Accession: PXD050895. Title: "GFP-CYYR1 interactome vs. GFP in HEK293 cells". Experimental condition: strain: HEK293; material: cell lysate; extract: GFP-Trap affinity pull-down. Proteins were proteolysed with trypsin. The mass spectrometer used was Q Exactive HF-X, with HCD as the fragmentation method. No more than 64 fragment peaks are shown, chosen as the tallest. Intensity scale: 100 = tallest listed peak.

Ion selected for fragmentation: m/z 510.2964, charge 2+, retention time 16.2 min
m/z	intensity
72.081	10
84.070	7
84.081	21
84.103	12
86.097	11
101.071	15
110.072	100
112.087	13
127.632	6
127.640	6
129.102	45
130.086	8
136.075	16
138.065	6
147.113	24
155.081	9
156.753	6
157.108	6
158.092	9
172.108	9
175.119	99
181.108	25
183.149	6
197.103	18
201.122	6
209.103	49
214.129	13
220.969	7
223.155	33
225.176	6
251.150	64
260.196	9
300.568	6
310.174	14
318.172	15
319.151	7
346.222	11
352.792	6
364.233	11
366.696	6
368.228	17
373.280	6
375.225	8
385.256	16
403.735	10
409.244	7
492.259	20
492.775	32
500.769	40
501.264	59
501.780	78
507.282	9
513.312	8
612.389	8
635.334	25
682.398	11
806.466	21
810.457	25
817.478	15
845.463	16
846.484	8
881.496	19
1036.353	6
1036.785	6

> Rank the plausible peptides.
GRGHVQPIR
Reliability: 99%

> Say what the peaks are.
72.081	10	imm. V
84.070	7	unassigned
84.081	21	unassigned
84.103	12	unassigned
86.097	11	imm. L/I
101.071	15	imm. Q
110.072	100	imm. H
112.087	13	imm. R-NH3
127.632	6	unassigned
127.640	6	unassigned
129.102	45	unassigned
130.086	8	unassigned
136.075	16	unassigned
138.065	6	unassigned
147.113	24	unassigned
155.081	9	unassigned
156.753	6	unassigned
157.108	6	y1-H2O
158.092	9	y1-NH3
172.108	9	unassigned
175.119	99	y1
181.108	25	unassigned
183.149	6	unassigned
197.103	18	b2-NH3
201.122	6	unassigned
209.103	49	unassigned
214.129	13	b2
220.969	7	unassigned
223.155	33	unassigned
225.176	6	unassigned
251.150	64	unassigned
260.196	9	unassigned
300.568	6	unassigned
310.174	14	unassigned
318.172	15	b6^2+
319.151	7	unassigned
346.222	11	unassigned
352.792	6	unassigned
364.233	11	unassigned
366.696	6	b7^2+
368.228	17	y3-NH3
373.280	6	unassigned
375.225	8	y6^2+
385.256	16	y3
403.735	10	y7^2+
409.244	7	unassigned
492.259	20	unassigned
492.775	32	unassigned
500.769	40	unassigned
501.264	59	unassigned
501.780	78	precursor-NH3^2+
507.282	9	b5
513.312	8	y4
612.389	8	y5
635.334	25	b6
682.398	11	unassigned
806.466	21	y7
810.457	25	unassigned
817.478	15	a8
845.463	16	b8
846.484	8	unassigned
881.496	19	unassigned
1036.353	6	unassigned
1036.785	6	unassigned

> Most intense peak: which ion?
What appears at m/z 110.072 is imm. H, namely the immonium ion of histidine.